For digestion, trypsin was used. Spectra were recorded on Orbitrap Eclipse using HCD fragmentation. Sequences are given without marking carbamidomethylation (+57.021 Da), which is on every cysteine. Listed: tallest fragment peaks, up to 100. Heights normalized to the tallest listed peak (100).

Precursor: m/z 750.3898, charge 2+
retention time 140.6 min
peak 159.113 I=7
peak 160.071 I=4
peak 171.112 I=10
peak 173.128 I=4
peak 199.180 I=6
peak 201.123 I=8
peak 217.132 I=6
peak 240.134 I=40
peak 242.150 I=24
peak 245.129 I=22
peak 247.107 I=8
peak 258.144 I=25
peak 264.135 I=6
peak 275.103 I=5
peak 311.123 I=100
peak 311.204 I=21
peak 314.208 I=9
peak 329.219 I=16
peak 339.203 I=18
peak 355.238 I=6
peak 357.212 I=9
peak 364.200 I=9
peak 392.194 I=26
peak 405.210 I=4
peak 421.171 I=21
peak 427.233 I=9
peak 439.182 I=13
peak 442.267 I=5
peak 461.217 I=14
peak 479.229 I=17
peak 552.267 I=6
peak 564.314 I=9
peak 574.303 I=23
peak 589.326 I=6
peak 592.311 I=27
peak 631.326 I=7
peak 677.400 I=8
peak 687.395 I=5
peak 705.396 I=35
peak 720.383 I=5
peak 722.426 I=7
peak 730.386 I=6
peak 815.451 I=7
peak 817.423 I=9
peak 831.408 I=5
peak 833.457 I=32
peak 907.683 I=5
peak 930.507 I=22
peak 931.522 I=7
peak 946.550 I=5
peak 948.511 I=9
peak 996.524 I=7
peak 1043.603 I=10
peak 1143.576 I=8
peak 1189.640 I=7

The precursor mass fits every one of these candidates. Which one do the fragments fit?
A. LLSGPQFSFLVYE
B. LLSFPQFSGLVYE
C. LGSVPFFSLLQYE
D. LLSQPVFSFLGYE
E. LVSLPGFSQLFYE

Choice C (LGSVPFFSLLQYE).

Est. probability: 99%
Annotation:
- y2, 311.123
- y3, 439.182
- y4, 552.267
- y9, 1143.576
- b2, 171.112
- b3, 258.144
- b4, 357.212
- b9, 948.511
- y3-H2O, 421.171
- b3-H2O, 240.134
- b4-H2O, 339.203
- b7-H2O, 730.386
- b8-H2O, 817.423
- b9-H2O, 930.507
- a4, 329.219
- internal-SL-CO, 173.128
- internal-SL, 201.123
- internal-PF-CO, 217.132
- internal-LQ, 242.150
- internal-PF, 245.129
- internal-SLL, 314.208
- internal-PFF, 392.194
- internal-LQY, 405.210
- internal-SLLQ, 442.267
- internal-PFFS, 479.229
- internal-PFFSL, 592.311
- internal-PFFSLL, 705.396